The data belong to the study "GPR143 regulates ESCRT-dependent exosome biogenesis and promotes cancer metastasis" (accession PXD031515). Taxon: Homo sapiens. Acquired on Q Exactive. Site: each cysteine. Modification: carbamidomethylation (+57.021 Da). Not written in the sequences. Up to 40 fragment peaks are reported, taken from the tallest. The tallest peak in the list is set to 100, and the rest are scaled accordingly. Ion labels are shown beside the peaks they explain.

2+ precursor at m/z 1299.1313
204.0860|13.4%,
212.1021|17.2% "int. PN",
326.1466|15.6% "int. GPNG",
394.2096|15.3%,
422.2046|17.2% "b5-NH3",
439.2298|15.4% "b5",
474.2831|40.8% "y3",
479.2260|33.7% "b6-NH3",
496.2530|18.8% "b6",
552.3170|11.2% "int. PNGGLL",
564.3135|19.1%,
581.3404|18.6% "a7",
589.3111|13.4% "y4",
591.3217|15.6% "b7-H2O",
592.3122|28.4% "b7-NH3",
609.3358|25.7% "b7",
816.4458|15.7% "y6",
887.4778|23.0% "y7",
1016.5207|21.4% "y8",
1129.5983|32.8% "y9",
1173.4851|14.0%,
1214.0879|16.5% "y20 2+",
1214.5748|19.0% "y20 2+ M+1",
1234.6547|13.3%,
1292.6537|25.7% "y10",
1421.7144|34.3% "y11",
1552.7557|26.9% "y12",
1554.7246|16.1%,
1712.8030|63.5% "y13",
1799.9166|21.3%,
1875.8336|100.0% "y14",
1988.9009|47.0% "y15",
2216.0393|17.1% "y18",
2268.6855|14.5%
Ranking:
  LGPNGGLLYCMEYLEANLDWLR (99%)
Modifications: only the fixed ones
Formula: C117H177N29O34S2
Calculated mass: 2596.2454 Da
Mass error: +1.0 ppm
Share of listed intensity explained: 85%
Backbone bonds with an ion: 16 of 21
Protein match: GPN-loop GTPase 2 (GPN2, Q9H9Y4)
Location: 75-96
Measured neutral mass: 2596.248 Da
Order not fixed by the main ion series: L1-G2, P3-N4, N17-L18, W20-R22